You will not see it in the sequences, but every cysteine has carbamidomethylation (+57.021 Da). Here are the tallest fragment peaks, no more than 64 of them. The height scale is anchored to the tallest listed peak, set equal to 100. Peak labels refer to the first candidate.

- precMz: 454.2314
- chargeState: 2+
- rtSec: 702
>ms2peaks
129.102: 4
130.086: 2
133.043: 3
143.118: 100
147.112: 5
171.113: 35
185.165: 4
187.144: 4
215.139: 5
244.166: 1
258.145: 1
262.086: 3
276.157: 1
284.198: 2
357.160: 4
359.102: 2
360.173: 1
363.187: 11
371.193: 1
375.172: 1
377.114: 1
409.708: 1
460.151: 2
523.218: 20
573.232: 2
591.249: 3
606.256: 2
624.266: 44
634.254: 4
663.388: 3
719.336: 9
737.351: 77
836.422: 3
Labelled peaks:
* 147.112 = y1
* 276.157 = y2
* 363.187 = y3
* 523.218 = y4
* 624.266 = y5
* 737.351 = y6
* 836.422 = y7
* 171.113 = b2
* 284.198 = b3
* 129.102 = y1-H2O
* 130.086 = y1-NH3
* 258.145 = y2-H2O
* 606.256 = y5-H2O
* 719.336 = y6-H2O
* 360.173 = y6-H2O 2+
* 409.708 = y7-H2O 2+
* 143.118 = a2
* 187.144 = LT-CO internal
* 215.139 = LT internal
* 262.086 = TC internal
* 357.160 = LTC-H2O internal
* 359.102 = CSE-H2O internal
* 375.172 = LTC internal
* 377.114 = CSE internal
* 133.043 = imm C(cam)
Possible peptides: {"AVLTCSEK": 0.99}
Modifications: only the fixed ones; Theoretical neutral mass: 906.4481 Da; Bond coverage: 7 of 7; Protein match: Junctional adhesion molecule A (F11R, A0A8I3Q8L7); Species: Canis lupus; Order taken from the database: none

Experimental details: The sample comes from Canis lupus familiaris. Sample conditions: strain: MDCK; material: small extracellular vesicles (100,000 g pellet) from conditioned medium; medium: culture medium without fetal bovine serum. Enzyme used for proteolysis: trypsin. Analysis was carried out on Q Exactive.